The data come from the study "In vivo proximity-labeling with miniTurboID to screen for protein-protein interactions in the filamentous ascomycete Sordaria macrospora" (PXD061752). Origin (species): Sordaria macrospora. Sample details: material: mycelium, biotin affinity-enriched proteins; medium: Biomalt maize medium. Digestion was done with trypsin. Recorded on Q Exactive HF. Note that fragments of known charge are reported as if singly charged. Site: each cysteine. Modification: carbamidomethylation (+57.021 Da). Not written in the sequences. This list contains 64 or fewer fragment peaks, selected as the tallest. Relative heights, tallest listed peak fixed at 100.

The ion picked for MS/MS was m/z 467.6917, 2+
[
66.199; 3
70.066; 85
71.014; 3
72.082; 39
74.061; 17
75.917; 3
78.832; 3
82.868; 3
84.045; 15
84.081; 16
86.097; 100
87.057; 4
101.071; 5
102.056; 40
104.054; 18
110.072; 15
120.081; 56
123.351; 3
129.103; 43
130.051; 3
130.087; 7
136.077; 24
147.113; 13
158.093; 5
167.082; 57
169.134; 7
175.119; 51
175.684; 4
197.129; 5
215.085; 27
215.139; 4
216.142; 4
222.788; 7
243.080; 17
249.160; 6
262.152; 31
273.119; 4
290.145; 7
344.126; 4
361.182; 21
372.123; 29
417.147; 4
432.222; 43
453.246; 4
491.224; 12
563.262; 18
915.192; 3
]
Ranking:
- [Gln->pyro-Glu]-QMEMAADR - 99%
Monoisotopic mass: 933.3684 Da | Protein: Pyruvate dehydrogenase E1 component subunit alpha, mitochondrial (SMACR_05316, A0A8S8ZWJ1) | Organism: Sordaria macrospora | Observed mass: 933.369 Da
What each peak is: a1 at 84.045, imm(Q) at 101.071, imm(E) at 102.056, imm(M) at 104.054, y1-NH3 at 158.093, y1 at 175.119, a2 at 215.085, b2 at 243.080, y2-NH3 at 273.119, y2 at 290.145, a3 at 344.126, y3 at 361.182, b3 at 372.123, y4 at 432.222, y5 at 563.262